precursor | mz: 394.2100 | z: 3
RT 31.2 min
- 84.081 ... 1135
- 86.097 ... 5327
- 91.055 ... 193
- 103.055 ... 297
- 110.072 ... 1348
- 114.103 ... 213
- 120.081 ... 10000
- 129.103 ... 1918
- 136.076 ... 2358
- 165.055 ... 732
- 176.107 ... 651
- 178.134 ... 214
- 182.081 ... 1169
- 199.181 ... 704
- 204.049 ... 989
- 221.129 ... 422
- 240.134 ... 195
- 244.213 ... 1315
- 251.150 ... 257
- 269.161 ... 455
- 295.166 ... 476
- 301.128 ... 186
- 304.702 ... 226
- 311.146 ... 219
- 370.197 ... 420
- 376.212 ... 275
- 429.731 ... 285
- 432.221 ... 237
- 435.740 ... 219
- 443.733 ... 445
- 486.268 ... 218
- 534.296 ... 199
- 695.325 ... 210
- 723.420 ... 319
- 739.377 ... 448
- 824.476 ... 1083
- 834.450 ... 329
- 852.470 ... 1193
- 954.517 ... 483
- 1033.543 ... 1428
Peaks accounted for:
m/z 182.08: y1
m/z 295.17: y2
m/z 432.22: y3
m/z 1033.54: y8
m/z 443.73: b7^2
m/z 221.13: a2
m/z 251.15: internal HL
m/z 84.08: imm. K-NH3
m/z 86.10: imm. L/I
m/z 110.07: imm. H
m/z 120.08: imm. F
m/z 136.08: imm. Y
Top hit: FTDRKTHLY
Match probability: 0.98
Other candidates: none
Modified residues: none | Formula: C54H81N15O15 | Calculated monoisotopic mass: 1179.6037 Da | Bonds covered: 4 of 8 | Source protein: Calmegin (CLGN, O14967) | Protein's organism: Homo sapiens | Observed mass: 1179.608 Da

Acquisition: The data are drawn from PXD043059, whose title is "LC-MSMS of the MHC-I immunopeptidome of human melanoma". The origin of the sample is Homo sapiens. Experimental condition: extract: MHC class I immunoprecipitated peptides. Was there a digestion step? No, the peptides were measured without protease treatment. Instrument used: orbitrap.